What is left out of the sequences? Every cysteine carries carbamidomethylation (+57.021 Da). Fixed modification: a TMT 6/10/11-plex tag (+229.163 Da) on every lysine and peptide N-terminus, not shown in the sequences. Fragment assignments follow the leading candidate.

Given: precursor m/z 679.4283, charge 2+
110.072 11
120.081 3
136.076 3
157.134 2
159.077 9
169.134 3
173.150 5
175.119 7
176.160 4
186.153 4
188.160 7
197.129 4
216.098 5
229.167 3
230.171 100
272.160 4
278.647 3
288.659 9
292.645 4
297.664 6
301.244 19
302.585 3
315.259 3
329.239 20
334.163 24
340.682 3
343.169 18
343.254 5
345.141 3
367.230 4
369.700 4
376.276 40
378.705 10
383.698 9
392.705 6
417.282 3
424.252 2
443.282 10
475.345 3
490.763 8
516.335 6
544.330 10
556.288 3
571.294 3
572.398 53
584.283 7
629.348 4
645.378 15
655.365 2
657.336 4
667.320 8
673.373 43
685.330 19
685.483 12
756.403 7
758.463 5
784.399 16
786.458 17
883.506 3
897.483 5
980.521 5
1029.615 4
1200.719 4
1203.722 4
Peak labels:
y1 +K 376.276
y2 +V 475.345
y3 +P 572.398
y4 +L 685.483
y7 +NTE 1029.615
b1 +V 329.239
b2 +N 443.282
b3 +T 544.330
b4 +E 673.373
b5 +L 786.458
b6 +P 883.506
b4-H2O 655.365
a1 301.244
a3 516.335
a4 645.378
a5 758.463
int NTE 345.141
tag ion 230.171
Leading candidate: VNTELPVK
Est. probability: 99%
Elemental formula: C56[13C]8H110N12[15N]2O17 | Monoisotopic mass: 1356.8382 Da | Error: +2.8 ppm | Matched intensity: 56% | Bonds covered: 7 of 7 | Taxon: Mus musculus | Measured neutral mass: 1356.842 Da | Order not shown by the fragments: none

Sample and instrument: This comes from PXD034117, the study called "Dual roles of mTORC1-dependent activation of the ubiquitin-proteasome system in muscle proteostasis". Species: Mus musculus. Sample conditions: material: skeletal muscle. Digestion was done with trypsin. Acquired on Q Exactive HF.